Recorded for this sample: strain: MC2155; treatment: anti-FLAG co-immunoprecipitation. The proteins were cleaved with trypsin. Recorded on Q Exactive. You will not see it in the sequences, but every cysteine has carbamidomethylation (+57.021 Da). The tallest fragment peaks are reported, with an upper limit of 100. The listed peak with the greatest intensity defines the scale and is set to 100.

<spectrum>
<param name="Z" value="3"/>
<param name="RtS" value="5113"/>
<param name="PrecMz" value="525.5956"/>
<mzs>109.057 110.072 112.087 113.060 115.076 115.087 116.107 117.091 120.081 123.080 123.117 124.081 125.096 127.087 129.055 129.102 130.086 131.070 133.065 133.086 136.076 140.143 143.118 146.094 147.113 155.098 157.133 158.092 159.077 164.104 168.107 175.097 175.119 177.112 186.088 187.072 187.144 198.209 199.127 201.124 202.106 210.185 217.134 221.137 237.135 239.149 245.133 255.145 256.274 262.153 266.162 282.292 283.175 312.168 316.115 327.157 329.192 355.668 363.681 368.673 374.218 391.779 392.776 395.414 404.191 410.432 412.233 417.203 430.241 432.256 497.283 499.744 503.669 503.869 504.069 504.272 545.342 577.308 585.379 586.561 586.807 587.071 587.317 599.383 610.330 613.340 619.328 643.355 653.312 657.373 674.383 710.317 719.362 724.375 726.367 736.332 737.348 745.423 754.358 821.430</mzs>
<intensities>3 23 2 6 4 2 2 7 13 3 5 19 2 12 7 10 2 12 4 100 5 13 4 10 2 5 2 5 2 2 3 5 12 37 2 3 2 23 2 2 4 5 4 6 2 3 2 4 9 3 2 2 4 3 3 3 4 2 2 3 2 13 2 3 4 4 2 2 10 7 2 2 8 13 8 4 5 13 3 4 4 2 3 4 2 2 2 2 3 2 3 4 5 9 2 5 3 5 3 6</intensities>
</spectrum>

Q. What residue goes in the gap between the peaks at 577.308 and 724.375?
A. The gap equals 147.067 and corresponds to phenylalanine (F), which has a residue mass of 147.068.

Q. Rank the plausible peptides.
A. HTREETPFFTGPR
Confidence: firm

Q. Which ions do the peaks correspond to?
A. 110.07 [H immonium], 112.09 [R-NH3 immonium], 120.08 [F immonium], 158.09 [y_1-NH3+], 175.12 [y_1+], 255.15 [y_2-NH3+], 312.17 [y_3-NH3+], 327.16 [b_5++], 329.19 [y_3+], 368.67 [b_6-H2O++], 412.23 [y_4-H2O+], 417.20 [b_7-H2O++], 430.24 [y_4+], 499.74 [b_8++], 577.31 [y_5+], 653.31 [b_5+], 719.36 [y_12++], 724.38 [y_6+], 736.33 [b_6-H2O+], 754.36 [b_6+], 821.43 [y_7+]

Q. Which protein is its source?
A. Coproheme decarboxylase (chdC, A0QW25), residues 208 to 220.

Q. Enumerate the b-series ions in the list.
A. b5, b6 and b8.